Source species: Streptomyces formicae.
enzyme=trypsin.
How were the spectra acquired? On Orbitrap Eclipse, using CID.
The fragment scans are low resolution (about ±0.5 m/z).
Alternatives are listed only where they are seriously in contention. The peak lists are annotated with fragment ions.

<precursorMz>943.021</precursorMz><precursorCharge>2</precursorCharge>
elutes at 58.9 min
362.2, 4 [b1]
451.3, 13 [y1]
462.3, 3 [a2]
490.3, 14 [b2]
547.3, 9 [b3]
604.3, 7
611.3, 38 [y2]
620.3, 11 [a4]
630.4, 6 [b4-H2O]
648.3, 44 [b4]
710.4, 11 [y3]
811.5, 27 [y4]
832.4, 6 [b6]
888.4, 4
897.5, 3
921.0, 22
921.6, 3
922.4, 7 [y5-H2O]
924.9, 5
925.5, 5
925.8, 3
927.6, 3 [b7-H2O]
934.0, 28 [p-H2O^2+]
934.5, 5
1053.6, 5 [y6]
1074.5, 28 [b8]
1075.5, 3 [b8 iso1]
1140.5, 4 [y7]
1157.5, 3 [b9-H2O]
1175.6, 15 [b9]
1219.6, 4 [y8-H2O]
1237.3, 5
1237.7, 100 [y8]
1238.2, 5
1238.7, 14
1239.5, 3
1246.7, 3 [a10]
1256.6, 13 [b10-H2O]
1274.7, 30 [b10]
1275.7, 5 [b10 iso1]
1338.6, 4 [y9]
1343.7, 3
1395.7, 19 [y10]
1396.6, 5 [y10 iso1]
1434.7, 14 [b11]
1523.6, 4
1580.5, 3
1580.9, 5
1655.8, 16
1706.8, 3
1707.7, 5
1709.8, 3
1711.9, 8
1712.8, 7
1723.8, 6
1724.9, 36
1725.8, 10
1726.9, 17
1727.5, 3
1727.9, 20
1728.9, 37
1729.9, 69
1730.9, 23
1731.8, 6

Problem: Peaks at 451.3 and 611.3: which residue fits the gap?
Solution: Between the peaks lies a gap of 160.0, matching cysteine (C) with carbamidomethylation, for which the residue mass is 160.0.

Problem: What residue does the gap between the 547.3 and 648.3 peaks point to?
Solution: Peak-to-peak difference 101.0; matches threonine (T), residue mass 101.0.

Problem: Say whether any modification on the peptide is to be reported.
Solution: Yes. On the peptide: a TMTpro tag on the N-terminus, carbamidomethylation on C11 and a TMTpro tag on K12.

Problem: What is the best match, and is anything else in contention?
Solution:
1. (tmtpro)-GQGTPSLETVC(cam)K(tmtpro), probability 99%

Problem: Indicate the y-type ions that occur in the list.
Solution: y1, y2, y3, y4, y6, y7, y8, y9 and y10.

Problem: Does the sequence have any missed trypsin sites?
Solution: The peptide contains none.

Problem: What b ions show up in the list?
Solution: b1, b2, b3, b4, b6, b8, b9, b10 and b11.

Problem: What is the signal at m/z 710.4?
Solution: The ion y3 accounts for m/z 710.4: the last 3 residues (VCK), charge 1+.